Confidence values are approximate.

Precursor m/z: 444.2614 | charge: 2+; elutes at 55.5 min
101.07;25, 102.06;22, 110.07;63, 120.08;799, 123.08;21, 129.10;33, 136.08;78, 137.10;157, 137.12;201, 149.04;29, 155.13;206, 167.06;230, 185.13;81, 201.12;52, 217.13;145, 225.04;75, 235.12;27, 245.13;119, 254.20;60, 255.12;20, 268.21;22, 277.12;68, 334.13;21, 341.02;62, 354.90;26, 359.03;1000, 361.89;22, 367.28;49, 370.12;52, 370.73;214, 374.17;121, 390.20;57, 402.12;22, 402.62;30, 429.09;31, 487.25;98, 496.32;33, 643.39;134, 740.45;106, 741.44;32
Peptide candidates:
* FPFELVK[Label:13C(6)15N(2)] | very likely, 95%
Calculated mass: 886.5044 Da | Precursor error: +4.3 ppm | Bond coverage: 6 of 6 | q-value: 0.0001 | Precursor neutral mass: 886.508 Da
Annotated peaks:
mz,ion
155.13,y1
254.20,y2
367.28,y3
496.32,y4
643.39,y5
740.45,y6
370.73,y6++
245.13,b2
137.12,y1-H2O
217.13,a2
277.12,internal FE
374.17,internal PFE
390.20,internal FEL
487.25,internal PFEL
102.06,imm E
120.08,imm F

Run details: Conditions of this sample: organism: Homo sapiens; hepatitis C virus; strain: Huh7.5; material: cell lysate streptavidin pull-down; extract: biotinylated proteins, streptavidin enrichment, in-gel trypsin digest. The peptides result from digestion with trypsin. MS/MS on Q Exactive, fragmentation by HCD.